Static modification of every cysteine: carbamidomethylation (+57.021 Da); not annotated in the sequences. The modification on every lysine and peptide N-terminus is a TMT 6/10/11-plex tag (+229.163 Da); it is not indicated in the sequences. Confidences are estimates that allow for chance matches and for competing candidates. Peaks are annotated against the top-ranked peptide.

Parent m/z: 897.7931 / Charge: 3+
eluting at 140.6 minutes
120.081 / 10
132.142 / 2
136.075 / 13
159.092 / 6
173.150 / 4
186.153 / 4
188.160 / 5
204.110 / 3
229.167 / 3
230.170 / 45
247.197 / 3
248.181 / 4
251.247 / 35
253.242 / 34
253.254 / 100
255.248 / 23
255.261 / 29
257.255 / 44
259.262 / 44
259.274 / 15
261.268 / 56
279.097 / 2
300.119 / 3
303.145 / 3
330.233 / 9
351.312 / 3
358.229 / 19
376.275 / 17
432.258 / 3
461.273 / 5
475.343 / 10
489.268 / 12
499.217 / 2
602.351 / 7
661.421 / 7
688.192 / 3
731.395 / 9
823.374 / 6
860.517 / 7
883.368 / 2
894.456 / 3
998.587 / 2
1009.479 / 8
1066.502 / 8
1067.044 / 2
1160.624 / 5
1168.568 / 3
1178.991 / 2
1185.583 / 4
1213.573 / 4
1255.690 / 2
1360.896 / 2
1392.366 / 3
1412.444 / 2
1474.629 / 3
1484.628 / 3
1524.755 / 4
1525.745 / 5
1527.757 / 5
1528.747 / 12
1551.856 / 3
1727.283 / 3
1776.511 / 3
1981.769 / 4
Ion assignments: y1 at 376.275, y2 at 475.343, y3 at 661.421, y5 at 860.517, b1 at 358.229, b2 at 489.268, b3 at 602.351, b4 at 731.395, b5 at 894.456, b6 at 1009.479, b7 at 1066.502, b8 at 1213.573, a1 at 330.233, a2 at 461.273, a8 at 1185.583, internal-PSD at 300.119, internal-PSDQA at 499.217, immonium F at 120.081, immonium Y at 136.075, immonium W at 159.092, tag ion at 230.170
Top candidate: QMLEYDGFYRPSDQAWVK
Confidence: 0.99
Alternatives: none
Molecular formula: C118[13C]8H185N27[15N]2O34S; Bond coverage: 12 of 17; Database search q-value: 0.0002; Protein match: Dynein heavy chain 1, cytosolic (MGAL_10B028898, A0A8B6BRE7); Location: 777-794; Species: Mytilus galloprovincialis; Measured neutral mass: 2690.357 Da; Order taken from the database: Y9-D13, Q14-A15

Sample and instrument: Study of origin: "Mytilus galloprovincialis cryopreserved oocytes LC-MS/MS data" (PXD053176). The sample analysed here came from Mytilus galloprovincialis. The protease used was trypsin. Instrument | LTQ Orbitrap Elite.